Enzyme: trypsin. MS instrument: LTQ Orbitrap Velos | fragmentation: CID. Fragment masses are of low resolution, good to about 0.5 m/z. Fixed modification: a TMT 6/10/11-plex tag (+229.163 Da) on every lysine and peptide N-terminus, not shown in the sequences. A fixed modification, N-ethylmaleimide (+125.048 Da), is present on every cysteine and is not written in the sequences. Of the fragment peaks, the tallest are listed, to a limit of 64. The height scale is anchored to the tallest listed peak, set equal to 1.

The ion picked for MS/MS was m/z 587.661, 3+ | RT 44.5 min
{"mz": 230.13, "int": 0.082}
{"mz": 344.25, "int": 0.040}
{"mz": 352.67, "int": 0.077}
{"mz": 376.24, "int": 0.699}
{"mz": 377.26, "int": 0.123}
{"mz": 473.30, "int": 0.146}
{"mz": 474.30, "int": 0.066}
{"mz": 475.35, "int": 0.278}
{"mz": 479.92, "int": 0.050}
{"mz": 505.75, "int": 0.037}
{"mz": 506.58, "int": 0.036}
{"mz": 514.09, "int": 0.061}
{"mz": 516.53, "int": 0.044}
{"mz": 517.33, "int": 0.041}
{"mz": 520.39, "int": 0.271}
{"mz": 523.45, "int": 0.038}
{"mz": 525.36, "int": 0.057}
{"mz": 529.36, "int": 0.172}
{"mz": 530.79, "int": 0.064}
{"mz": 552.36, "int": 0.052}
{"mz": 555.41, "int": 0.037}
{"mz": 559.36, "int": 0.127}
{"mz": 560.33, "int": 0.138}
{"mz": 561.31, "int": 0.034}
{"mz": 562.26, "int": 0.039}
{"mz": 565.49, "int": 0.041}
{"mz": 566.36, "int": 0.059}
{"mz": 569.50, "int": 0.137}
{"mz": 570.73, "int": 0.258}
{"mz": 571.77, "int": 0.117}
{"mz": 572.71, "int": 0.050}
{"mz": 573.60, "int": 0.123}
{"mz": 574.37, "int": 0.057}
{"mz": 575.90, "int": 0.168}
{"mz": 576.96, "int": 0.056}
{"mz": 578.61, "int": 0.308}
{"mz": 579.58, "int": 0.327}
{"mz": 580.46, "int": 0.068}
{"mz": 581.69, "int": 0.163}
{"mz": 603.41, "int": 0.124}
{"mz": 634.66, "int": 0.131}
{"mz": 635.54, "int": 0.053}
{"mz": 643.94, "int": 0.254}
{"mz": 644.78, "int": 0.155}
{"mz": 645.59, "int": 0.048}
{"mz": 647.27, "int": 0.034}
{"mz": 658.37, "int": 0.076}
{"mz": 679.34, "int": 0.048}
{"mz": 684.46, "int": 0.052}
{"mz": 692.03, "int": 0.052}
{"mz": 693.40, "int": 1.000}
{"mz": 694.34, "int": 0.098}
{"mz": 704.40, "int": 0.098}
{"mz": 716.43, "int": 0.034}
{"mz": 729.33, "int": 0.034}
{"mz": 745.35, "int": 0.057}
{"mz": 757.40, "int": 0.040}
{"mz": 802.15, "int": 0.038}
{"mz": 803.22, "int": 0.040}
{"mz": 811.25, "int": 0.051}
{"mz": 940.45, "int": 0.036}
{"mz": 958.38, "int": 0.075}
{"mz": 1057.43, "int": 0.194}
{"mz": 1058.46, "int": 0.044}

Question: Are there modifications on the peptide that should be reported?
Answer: No, nothing to report.

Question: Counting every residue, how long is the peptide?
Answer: Residue count: 11.

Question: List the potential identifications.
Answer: GLNCDTVTQVK (confident)

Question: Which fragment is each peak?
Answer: b10++ (693.40); y1 (376.24); b8++ (579.58); y2 (475.35); b7-H2O++ (520.39); b8-H2O++ (570.73); b9++ (643.94); b7 (1057.43); b7++ (529.36); prec-H2O+++ (581.69); y3 (603.41); y1 iso1 (377.26); y4 (704.40); y4++ (352.67); b6 (958.38); b7 iso1 (1058.46); b6-H2O (940.45)

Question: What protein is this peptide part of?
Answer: Plexin-A1 (Plxna1, P70206), residues 1520 to 1530.